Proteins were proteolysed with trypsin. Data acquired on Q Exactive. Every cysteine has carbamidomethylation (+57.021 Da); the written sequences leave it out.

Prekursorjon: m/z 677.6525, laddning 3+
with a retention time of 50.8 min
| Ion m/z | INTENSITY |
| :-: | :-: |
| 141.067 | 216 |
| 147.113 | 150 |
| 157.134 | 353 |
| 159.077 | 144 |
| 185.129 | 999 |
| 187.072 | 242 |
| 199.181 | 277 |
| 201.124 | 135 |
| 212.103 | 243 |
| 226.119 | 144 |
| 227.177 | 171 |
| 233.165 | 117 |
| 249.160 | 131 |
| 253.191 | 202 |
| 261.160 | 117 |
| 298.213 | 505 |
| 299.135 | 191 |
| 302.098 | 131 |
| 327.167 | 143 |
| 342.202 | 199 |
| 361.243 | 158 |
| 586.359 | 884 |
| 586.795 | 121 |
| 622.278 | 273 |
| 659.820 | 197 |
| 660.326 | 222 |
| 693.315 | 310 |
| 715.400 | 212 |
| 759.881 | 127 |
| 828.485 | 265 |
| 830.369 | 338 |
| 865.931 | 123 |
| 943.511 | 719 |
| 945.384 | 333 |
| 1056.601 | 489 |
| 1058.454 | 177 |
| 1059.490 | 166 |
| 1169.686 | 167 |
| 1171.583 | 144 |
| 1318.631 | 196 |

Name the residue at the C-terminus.
The residue is arginine (R).

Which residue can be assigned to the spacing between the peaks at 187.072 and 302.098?
gap=115.026; residue=aspartate (D); residue mass=115.027

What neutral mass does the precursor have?
The m/z less the proton mass (1.00728), all multiplied by 3, is 2029.936 Da.

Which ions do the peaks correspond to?
y4 622.278 | y5 693.315 | y6 830.369 | y7 945.384 | y9 1171.583 | y10 1318.631 | y10 2+ 659.820 | y12 2+ 759.881 | b2 187.072 | b3 302.098 | a2 159.077 | int PNS 299.135 | int LID 342.202 | y10 2+ 13C 660.326

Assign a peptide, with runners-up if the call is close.
ADDPNSIFLIDHAWTCR 99%